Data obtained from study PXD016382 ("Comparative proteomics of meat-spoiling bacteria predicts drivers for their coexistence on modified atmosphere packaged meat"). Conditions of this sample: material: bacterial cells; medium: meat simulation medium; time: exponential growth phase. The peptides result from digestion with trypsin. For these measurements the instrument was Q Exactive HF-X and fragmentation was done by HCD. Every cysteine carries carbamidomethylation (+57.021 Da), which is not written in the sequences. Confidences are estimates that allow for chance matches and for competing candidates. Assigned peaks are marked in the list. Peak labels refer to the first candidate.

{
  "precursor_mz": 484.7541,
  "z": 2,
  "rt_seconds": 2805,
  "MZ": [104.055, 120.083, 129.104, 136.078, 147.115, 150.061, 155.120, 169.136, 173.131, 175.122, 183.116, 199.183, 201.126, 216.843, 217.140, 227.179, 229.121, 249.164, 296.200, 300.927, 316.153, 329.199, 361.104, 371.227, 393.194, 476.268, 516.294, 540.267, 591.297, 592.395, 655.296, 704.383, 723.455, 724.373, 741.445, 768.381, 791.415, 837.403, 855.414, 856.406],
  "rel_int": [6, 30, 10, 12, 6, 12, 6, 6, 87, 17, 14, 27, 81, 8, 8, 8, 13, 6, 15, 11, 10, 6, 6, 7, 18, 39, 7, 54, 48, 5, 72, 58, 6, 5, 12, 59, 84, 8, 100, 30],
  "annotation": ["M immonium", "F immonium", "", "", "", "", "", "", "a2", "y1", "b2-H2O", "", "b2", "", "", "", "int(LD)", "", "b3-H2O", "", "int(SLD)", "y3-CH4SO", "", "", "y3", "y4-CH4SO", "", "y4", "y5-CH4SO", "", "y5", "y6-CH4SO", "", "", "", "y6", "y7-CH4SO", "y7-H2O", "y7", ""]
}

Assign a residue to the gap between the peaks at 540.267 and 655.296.
The step is 115.029; aspartate (D) has residue mass 115.027 and matches it.

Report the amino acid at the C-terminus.
Arginine, R.

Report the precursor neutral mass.
The m/z less the proton mass (1.00728), all multiplied by 2, is 967.494 Da.

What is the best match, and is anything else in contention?
- ISLDFAM(+15.99)R (confidence 0.99)

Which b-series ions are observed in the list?
b2.

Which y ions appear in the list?
y1, y3, y4, y5, y6 and y7.

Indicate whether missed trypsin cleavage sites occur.
Zero missed sites.

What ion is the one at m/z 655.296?
The peak at m/z 655.296 is y5: the last 5 residues (DFAMR), charge 1+.